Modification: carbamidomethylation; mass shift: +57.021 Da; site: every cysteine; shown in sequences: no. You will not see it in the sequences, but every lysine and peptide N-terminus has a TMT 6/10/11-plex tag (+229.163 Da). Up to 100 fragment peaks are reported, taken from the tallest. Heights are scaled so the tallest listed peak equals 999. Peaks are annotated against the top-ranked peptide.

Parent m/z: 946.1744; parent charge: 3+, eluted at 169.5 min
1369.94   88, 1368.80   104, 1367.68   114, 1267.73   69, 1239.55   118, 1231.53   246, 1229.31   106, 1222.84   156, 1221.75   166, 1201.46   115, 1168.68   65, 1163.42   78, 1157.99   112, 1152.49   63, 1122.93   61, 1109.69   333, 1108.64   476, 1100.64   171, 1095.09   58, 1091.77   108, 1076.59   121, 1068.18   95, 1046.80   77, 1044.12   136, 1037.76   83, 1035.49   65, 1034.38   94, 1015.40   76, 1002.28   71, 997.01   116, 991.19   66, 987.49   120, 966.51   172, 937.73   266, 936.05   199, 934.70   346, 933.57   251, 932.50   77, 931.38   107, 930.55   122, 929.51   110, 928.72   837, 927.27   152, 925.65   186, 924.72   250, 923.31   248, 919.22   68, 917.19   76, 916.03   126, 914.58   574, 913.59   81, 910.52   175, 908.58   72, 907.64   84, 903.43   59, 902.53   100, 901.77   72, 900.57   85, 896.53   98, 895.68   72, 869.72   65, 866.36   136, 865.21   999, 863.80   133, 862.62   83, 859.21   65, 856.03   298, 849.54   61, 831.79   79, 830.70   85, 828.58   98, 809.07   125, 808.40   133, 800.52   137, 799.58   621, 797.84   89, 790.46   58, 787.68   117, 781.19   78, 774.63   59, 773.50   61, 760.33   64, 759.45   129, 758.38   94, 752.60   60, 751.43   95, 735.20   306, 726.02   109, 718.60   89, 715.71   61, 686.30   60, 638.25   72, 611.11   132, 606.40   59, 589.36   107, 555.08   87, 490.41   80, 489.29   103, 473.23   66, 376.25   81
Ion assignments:
mz,ion
376.25,y1+
489.29,y2+
606.40,a4+
726.02,b13-H2O++
735.20,b13++
790.46,y11-H2O++
799.58,y11++
808.40,b14++
865.21,b15++
1108.64,y7+
1109.69,y7+ isotope
1168.68,b10+
1221.75,y8+
1222.84,y8+ isotope
1239.55,b11+
1367.68,b12+
Putative peptide: FISGSM[+15.9949]AGATAQTFIYPMEVLK, probability 90%
Formula: C124[13C]8H208N26[15N]2O36S2; Theoretical neutral mass: 2835.4957 Da; Share of listed intensity explained: 27%; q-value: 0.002; Protein match: Mitochondrial adenyl nucleotide antiporter SLC25A24 (Slc25a24, Q8BMD8); Position in protein: 290-311; Protein's organism: Mus musculus

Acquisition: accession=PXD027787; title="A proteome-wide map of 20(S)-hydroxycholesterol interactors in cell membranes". This one is from Mus musculus. Sample details: strain: NIH3T3; material: cell lysate; extract: biotinylated 20(S)-hydroxycholesterol probe pulldown; method: TMT6plex labelling, real-time search. The proteins were cleaved with trypsin. The technique used to fragment the peptides was CID. Low-resolution MS/MS; allow 0.5 m/z on fragment masses.